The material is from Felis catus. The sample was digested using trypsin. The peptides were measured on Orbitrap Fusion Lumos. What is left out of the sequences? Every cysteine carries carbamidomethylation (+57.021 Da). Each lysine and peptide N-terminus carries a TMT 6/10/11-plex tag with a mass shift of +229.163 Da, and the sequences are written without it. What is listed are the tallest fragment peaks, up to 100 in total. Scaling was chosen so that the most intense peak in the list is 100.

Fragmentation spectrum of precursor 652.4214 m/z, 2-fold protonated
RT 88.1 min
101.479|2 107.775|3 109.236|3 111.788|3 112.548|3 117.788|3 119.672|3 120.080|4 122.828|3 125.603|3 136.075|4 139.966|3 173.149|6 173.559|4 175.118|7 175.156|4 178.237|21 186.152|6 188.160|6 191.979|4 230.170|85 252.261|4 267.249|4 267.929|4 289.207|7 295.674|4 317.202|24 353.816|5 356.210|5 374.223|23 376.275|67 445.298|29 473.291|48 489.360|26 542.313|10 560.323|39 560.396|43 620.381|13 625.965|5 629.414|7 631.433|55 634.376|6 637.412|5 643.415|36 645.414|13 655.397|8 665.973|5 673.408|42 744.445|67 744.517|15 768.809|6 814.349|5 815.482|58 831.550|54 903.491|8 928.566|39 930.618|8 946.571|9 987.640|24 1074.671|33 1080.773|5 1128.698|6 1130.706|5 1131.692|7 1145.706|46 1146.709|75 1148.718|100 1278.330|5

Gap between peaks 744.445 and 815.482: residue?
The distance between the peaks is 71.037, which fits the residue mass of alanine (A), 71.037.

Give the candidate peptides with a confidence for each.
SGVSLAALK (very strong)

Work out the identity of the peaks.
230.17 (whole tag) | 376.28 (y(1)) | 744.45 (b(6)) | 815.48 (b(7)) | 631.43 (y(4)) | 831.55 (y(6)) | 473.29 (b(3)) | 560.40 (y(3)) | 673.41 (b(5)) | 928.57 (b(8)) | 560.32 (b(4)) | 643.42 (p-H2O++) | 445.30 (a(3)) | 489.36 (y(2)) | 987.64 (y(8)) | 317.20 (b(1)) | 374.22 (b(2)) | 744.52 (y(5)) | 645.41 (a(5)) | 542.31 (b(4)-H2O) | 930.62 (y(7)) | 655.40 (b(5)-H2O) | 289.21 (a(1)) | 356.21 (b(2)-H2O)

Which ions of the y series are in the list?
y1, y2, y3, y4, y5, y6, y7 and y8.

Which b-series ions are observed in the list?
b1, b2, b3, b4, b5, b6, b7 and b8.

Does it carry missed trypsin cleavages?
Zero missed sites.